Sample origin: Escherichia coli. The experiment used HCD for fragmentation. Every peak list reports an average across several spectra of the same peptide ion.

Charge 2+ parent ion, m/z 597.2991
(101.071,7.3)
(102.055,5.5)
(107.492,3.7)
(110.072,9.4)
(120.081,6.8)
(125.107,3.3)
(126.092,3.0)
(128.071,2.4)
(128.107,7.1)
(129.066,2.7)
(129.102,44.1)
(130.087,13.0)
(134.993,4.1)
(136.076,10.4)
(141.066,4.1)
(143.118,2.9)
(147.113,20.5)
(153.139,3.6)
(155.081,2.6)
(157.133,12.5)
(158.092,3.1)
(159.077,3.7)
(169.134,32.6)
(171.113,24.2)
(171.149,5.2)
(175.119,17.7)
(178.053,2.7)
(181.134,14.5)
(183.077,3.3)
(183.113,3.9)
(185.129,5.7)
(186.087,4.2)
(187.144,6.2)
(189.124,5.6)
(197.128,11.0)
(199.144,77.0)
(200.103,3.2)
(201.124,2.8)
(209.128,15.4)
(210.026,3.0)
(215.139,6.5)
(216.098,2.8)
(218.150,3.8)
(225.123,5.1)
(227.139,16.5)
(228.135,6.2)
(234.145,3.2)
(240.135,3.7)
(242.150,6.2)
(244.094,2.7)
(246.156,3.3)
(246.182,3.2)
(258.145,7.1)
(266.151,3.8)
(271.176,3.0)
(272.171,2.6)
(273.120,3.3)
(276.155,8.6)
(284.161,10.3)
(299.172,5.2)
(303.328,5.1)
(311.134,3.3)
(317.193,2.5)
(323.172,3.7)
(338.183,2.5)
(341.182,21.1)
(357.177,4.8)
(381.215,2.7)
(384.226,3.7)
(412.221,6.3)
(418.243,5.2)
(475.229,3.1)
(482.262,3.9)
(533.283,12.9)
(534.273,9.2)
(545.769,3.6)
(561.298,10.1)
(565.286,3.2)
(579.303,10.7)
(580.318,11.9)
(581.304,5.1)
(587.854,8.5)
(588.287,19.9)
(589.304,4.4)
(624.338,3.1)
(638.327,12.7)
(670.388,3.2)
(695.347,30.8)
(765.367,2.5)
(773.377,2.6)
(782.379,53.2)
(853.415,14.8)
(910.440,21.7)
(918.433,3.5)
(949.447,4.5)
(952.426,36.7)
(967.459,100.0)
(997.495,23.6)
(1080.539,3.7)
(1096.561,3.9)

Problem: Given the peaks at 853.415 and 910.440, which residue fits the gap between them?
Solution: A gap of 57.025 fits glycine (G), residue mass 57.021.

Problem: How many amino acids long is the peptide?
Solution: It has 13 residues.

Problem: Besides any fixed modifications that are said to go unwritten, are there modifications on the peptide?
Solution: Yes, this peptide carries acetylation on the N-terminus.

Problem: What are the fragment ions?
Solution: y1 +R 175.12; y2 +A 246.16; y3 +A 317.19; y4 +T 418.24; y5 +Y 581.30; y6 +G 638.33; y7 +G 695.35; y8 +S 782.38; y9 +A 853.42; y10 +G 910.44; y11 +G 967.46; y12 +L 1080.54; b2 +[Acetyl]-AL 227.14; b3 +G 284.16; b4 +G 341.18; b5 +A 412.22; y1-NH3 158.09; y11-H2O 949.45; y11-H2O 2+ 475.23; b2-H2O 209.13; b3-H2O 266.15; b4-H2O 323.17; a2 199.14; a5 384.23; internal-GA-CO 101.07; internal-GA 129.07; internal-AS-H2O 141.07; internal-LG-CO 143.12; internal-AS 159.08; internal-LG 171.11; internal-GGA 186.09; internal-GAS 216.10; internal-LGG 228.14; internal-GGAS 273.12; internal-LGGA 299.17; imm. Y 136.08

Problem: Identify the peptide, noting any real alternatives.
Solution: [Acetyl]-ALGGASGGYTAAR
ID confidence: almost certain
Close rivals: -

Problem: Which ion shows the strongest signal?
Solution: m/z 967.459 is labelled y11, which refers to the last 11 residues (GGASGGYTAAR), charge 1+.

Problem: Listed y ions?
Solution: y1, y2, y3, y4, y5, y6, y7, y8, y9, y10, y11 and y12.

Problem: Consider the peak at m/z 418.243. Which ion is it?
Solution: The peak at m/z 418.243 comes from y4, that is, the last 4 residues (TAAR), charge 1+.

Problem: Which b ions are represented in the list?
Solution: b2, b3, b4 and b5.